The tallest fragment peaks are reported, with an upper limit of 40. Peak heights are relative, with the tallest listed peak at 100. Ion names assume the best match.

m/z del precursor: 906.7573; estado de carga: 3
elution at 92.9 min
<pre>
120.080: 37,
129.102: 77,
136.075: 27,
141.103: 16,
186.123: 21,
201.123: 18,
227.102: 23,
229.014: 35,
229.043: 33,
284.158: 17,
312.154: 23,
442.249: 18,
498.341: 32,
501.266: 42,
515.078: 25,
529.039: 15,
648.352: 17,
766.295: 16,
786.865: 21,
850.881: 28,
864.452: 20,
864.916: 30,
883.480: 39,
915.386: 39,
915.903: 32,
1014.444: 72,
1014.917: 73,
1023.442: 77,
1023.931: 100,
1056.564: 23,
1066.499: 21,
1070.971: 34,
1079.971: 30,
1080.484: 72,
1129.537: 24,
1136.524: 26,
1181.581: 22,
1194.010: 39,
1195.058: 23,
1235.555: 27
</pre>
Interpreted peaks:
186.123 b1+
201.123 int. SI
442.249 b8++
498.341 b4+
850.881 b15++
883.480 b8+
915.386 b16++
1014.444 b18-H2O++
1014.917 b18-NH3++
1023.442 b18++
1070.971 b19-H2O++
1079.971 b19++
1136.524 b20++
1194.010 b21++
1235.555 b22-H2O++
Peptide matches: {"[Carbamidomethyl]-KKAIPAGC[Carbamidomethyl]GDEEEEEEESILDTVL": "outside chance, 20%", "KK[Carbamidomethyl]AIPAGC[Carbamidomethyl]GDEEEEEEESILDTVL": "outside chance, 10%", "K[Carbamidomethyl]KAIPAGC[Carbamidomethyl]GDEEEEEEESILDTVL": "outside chance, 5%", "none of these": "favoured, 65%"}
Localization is not certain.
Observed mass: 2717.250 Da

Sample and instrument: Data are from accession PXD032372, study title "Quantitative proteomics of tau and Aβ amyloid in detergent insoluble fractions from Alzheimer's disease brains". Sample from Homo sapiens. Sample conditions: material: frontal cortex; clinical group: Alzheimer's disease. The proteins were cleaved with Lys-N. Fragmentation: HCD; instrument: Orbitrap Eclipse.